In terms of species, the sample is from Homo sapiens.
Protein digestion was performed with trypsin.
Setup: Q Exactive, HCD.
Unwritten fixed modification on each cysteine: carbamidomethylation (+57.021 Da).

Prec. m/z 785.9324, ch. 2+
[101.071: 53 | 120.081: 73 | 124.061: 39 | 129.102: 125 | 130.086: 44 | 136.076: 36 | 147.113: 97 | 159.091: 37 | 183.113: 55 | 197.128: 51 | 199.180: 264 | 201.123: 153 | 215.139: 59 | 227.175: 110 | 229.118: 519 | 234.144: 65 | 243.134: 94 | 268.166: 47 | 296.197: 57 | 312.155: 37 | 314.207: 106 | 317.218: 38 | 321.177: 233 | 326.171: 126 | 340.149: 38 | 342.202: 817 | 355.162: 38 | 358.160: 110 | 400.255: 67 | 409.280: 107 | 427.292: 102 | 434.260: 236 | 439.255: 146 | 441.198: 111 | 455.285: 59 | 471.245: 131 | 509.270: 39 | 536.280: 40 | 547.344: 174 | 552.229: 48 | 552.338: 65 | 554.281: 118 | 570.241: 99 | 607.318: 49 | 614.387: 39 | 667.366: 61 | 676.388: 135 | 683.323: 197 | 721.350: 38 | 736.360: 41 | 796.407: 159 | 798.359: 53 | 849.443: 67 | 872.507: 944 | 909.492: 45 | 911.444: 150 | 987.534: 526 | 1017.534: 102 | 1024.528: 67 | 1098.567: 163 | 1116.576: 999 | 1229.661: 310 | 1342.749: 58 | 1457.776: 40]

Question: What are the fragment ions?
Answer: 147.113 = y1; 234.144 = y2; 321.177 = y3; 434.260 = y4; 547.344 = y5; 676.388 = y6; 872.507 = y8; 987.534 = y9; 1116.576 = y10; 1229.661 = y11; 1342.749 = y12; 1457.776 = y13; 229.118 = b2; 342.202 = b3; 455.285 = b4; 796.407 = b7; 1024.528 = b9; 129.102 = y1-H2O; 130.086 = y1-NH3; 1098.567 = y10-H2O; 201.123 = a2; 314.207 = a3; 427.292 = a4; 197.128 = PV internal; 199.180 = LI-CO internal; 215.139 = IE-CO internal; 227.175 = LI internal; 243.134 = IE internal; 312.155 = DPV internal; 326.171 = PVE internal; 340.149 = IED-H2O internal; 358.160 = IED internal; 439.255 = PVEI internal; 441.198 = EDPV internal; 471.245 = DLIE internal; 552.338 = PVEII internal

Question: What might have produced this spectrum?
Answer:
#1 LDLIEDPVEIISSK (very high)

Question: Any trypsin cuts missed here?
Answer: Missed sites: 0.

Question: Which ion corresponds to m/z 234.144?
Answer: The peak at m/z 234.144 belongs to y2, i.e. the last 2 residues (SK), charge 1+.

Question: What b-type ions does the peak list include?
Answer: b2, b3, b4, b7 and b9.

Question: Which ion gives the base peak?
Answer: The signal at m/z 1116.576 corresponds to y10, namely the last 10 residues (EDPVEIISSK), charge 1+.